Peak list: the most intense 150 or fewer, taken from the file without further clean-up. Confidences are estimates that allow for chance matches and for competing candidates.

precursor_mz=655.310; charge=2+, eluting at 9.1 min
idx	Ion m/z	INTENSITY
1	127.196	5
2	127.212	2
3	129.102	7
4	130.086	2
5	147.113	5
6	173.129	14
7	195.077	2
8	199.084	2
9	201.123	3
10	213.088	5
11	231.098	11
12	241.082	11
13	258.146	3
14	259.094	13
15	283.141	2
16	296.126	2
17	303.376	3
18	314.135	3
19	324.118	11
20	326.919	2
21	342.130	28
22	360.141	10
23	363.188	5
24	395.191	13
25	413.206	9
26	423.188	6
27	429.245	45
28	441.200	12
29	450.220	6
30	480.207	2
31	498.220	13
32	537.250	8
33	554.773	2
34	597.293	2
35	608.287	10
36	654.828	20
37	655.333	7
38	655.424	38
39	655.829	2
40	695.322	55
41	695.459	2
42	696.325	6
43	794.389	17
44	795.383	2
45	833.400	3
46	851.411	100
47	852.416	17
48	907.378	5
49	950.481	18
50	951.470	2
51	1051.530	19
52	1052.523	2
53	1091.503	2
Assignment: EETVGVSASSSEK
Estimated probability: 99%
Other contenders: none in contention
Mods: none
Molecular formula: C52H88N14O25
Bonds covered: 10 of 12
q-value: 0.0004
Observed mass: 1308.605 Da
Peptide ends: one end was not made by the enzyme
Stretches of unproven order: S11-E12
Matched peaks: y1 at 147.113, y3 at 363.188, y4 at 450.220, y5 at 537.250, y6 at 608.287, y7 at 695.322, y8 at 794.389, y9 at 851.411, y10 at 950.481, y11 at 1051.530, b2 at 259.094, b3 at 360.141, y1-18 at 129.102, y1-17 at 130.086, y2-18 at 258.146, y9-18 at 833.400, b2-18 at 241.082, b3-18 at 342.130, b4-18 at 441.200, b5-18 at 498.220, b6-18 at 597.293, a2 at 231.098, internal TV-28 at 173.129, internal TV at 201.123, y7 13C at 696.325, y9 13C at 852.416

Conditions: The proteins were cleaved with trypsin. Fragmentation used: HCD.